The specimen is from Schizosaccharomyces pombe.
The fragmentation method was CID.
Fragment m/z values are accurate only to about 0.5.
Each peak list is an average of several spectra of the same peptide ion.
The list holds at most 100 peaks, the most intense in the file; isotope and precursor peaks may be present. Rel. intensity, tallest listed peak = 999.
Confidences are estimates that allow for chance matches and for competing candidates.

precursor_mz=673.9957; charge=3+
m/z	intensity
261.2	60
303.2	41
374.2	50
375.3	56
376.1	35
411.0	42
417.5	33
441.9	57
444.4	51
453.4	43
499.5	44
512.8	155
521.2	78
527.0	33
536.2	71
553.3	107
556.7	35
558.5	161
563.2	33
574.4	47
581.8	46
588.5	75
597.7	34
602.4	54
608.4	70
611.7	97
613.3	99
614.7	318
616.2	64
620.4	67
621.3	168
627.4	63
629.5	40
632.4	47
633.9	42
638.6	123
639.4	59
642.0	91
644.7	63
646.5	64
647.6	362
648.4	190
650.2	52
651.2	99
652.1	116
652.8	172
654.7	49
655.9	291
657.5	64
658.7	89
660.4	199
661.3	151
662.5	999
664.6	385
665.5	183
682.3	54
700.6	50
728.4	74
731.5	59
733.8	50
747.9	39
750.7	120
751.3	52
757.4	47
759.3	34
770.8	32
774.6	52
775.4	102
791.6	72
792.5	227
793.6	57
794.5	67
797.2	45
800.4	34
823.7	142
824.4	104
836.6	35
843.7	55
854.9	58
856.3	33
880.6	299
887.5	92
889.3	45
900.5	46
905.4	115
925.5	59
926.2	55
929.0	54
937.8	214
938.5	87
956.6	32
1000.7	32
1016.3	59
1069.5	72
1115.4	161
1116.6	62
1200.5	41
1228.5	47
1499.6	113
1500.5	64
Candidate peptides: {"VPGGEIESSC[Carbamidomethyl]VLDGVM[Oxidation]LNK": "99%"}
PTMs: carbamidomethylation on C10 and oxidation on M16
Source protein: T-complex protein 1 subunit gamma (cct3, O74341)
Residues: 202-220
Order not shown by the fragments: V1-I6, D13-G14
Assigned peaks:
374.2  y3
521.2  y4
553.3  b6
558.5  b11 2+
614.7  b12 2+
620.4  y5
682.3  b7
750.7  b15 2+
751.3  b8-H2O
775.4  y7-NH3
792.5  y7
793.6  y7 iso1
823.7  b16 2+
856.3  b9
880.6  b17 2+
887.5  y8-H2O
905.4  y8
937.8  b18 2+
1016.3  b10
1115.4  b11
1116.6  b11 iso1
1228.5  b12
1499.6  b15
1500.5  b15 iso1